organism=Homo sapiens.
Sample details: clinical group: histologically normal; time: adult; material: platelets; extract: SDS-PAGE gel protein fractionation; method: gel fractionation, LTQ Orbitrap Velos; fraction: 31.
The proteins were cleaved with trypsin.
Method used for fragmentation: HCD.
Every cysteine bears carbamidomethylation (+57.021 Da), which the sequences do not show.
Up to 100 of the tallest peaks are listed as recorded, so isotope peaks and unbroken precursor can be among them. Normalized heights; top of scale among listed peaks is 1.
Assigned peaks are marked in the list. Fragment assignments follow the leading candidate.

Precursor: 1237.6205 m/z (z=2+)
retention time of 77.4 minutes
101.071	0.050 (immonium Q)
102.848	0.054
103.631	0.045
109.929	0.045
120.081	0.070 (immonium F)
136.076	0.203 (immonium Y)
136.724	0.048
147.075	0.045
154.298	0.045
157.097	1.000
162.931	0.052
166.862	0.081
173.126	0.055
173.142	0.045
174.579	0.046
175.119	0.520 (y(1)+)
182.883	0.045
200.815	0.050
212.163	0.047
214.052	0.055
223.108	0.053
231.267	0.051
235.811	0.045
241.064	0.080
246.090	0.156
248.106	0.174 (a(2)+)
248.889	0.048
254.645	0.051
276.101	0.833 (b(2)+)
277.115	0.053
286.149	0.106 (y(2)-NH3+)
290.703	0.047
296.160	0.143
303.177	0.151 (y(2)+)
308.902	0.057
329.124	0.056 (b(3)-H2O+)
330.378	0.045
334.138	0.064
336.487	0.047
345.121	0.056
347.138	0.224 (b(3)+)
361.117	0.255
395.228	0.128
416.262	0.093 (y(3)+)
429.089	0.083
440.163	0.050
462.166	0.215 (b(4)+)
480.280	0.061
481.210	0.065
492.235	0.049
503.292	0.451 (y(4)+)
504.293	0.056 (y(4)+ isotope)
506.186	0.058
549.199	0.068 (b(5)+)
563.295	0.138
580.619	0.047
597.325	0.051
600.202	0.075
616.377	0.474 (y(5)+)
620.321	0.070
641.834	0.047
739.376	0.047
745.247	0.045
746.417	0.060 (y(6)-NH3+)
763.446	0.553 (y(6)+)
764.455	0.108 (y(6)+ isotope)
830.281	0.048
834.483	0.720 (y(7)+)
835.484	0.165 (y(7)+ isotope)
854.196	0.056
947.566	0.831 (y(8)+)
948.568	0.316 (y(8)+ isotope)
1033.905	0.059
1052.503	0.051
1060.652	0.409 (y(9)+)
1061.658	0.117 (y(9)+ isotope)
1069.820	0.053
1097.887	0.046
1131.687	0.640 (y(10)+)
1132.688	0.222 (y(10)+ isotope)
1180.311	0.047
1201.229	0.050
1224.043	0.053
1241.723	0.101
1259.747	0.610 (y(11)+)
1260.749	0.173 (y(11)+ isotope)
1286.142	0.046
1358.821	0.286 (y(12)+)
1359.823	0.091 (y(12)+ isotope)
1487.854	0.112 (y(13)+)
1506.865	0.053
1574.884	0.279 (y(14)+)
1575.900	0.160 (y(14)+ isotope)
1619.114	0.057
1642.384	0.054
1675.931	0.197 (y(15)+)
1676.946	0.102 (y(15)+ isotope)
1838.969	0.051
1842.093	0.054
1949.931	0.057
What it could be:
1. [Carbamyl]-TMADSSYTSEVQAILAFLSLQR | very strong, 99%
Modifications: carbamylation on the N-terminus; Chemical formula: C107H172N28O37S; Mass error: +4.3 ppm; Share of listed intensity explained: 67%; Taxon: Homo sapiens; Neutral mass: 2473.226 Da